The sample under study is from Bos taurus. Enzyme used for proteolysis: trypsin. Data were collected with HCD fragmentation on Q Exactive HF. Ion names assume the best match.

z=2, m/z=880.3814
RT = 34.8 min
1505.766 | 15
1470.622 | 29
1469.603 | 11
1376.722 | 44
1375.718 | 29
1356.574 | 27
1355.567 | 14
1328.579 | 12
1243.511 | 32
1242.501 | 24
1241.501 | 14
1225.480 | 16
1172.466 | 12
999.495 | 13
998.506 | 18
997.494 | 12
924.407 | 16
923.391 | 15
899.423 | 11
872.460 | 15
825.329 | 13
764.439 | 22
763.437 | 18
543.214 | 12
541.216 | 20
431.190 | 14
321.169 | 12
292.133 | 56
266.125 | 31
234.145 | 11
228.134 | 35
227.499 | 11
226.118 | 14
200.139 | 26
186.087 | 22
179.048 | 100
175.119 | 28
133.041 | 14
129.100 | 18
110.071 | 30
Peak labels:
  110.071 immonium H
  179.048 y1
  186.087 b2
  292.133 y2
  541.216 b5
  1241.501 b12
First choice: GQMSHPGEVC(cam)SALNLC(cam)
Probability: 90%
Modified residues: carbamidomethylation on C10 and carbamidomethylation on C16 | Formula: C70H114N22O25S3 | Explained intensity: 27% | Cleavages seen: 5 of 15 | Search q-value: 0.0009 | Species: Bos taurus | Precursor neutral mass: 1758.748 Da